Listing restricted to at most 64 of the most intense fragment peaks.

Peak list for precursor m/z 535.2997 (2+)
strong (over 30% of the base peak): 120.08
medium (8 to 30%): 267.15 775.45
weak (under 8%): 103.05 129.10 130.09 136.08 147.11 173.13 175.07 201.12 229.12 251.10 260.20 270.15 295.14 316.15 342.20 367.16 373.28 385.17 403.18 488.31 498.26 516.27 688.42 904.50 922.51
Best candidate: FFSSLDLLK
Conf.: secure
PTMs: none | Formula: C52H80N10O14 | Precursor mass error: -0.7 ppm | Share of listed intensity explained: 92% | Bonds covered: 7 of 8 | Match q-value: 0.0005 | From protein: Ribosome quality control complex subunit 2 (DASC09_056670, A0AAV5QTT7) | Protein positions: 376-384 | Observed mass: 1068.585 Da
Labelled peaks:
120.08,immonium F
267.15,a2
775.45,y7
403.18,int. SSLD
147.11,y1
260.20,y2
373.28,y3
129.10,y1-H2O
201.12,int. SL
295.14,b2
229.12,int. LD
130.09,y1-NH3
688.42,y6
922.51,y8
175.07,int. SS
342.20,int. LDL
316.15,int. SLD
488.31,y4
173.13,int. SL-CO

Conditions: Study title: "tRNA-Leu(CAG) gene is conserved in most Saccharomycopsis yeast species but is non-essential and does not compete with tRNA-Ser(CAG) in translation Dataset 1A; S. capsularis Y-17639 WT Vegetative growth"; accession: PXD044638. The sample originates from Saccharomycopsis capsularis. The study tests whether the conserved tRNA-Leu(CAG) gene in Saccharomycopsis yeasts leads to leucine translation of CUG codons, which are normally read as serine. This dataset holds proteomics of wild-type S. capsularis grown vegetatively on YPD agar, measured as whole cell lysates or pseudo-fractions. Sample conditions: strain: NRRL Y-17639; genotype: wild type; material: cells; medium: YPD agar; time: vegetative growth, 3 days. The peptides come from proteins digested with trypsin. Spectrometer: Q Exactive. Charge deconvolution was applied to those fragments whose charge was readable.